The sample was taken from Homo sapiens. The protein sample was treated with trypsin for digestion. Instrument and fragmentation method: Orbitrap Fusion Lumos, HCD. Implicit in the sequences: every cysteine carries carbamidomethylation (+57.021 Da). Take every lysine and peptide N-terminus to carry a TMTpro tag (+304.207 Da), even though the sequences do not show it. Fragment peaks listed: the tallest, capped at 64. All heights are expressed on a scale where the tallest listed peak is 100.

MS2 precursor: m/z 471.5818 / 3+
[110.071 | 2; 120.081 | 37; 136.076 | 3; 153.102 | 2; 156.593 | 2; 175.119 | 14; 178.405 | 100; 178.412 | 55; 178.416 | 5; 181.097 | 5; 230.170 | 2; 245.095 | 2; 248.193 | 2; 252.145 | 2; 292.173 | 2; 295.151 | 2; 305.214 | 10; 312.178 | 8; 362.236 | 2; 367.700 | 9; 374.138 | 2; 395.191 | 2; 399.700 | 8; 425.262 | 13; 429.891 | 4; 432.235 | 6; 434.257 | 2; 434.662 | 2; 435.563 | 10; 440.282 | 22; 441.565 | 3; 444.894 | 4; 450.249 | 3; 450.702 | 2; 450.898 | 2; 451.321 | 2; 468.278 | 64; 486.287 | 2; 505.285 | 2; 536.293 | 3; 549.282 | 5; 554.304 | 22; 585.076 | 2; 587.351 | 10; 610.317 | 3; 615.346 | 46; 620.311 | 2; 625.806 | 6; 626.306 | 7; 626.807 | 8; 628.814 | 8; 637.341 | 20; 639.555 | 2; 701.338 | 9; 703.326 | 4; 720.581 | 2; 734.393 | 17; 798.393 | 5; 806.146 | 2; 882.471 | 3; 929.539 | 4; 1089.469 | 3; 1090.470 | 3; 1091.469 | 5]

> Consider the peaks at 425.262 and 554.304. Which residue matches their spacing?
The interval measures 129.042 and matches glutamate (E), residue mass 129.043.

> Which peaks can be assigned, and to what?
175.119 → y1+ +R
312.178 → y2+ +H
156.593 → y2++
425.262 → y3+ +L
554.304 → y4+ +E
701.338 → y5+ +M[+15.9949]
798.393 → y6+ +P
399.700 → y6++
468.278 → b1+ +Y
615.346 → b2+ +F
295.151 → y2-NH3+
536.293 → y4-H2O+
637.341 → y5-CH4SO+
734.393 → y6-CH4SO+
367.700 → y6-CH4SO++
440.282 → a1+
587.351 → a2+
450.249 → p-CH4SO+++
245.095 → PM[+15.9949] internal
374.138 → PM[+15.9949]E internal
110.071 → imm H
120.081 → imm F
136.076 → imm Y
305.214 → whole tag

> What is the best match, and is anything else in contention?
YFPM[+15.9949]ELHR
Estimated confidence: 99%
Next best: n/a

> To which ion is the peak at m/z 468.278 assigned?
The identity of the m/z 468.278 peak is b1+: the first residue (Y), charge 1+.

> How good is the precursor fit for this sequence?
Since the calculated m/z is 471.5820, the error works out to -0.5 ppm.

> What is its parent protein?
Heme oxygenase 2 (HMOX2, P30519), residues 98 to 105.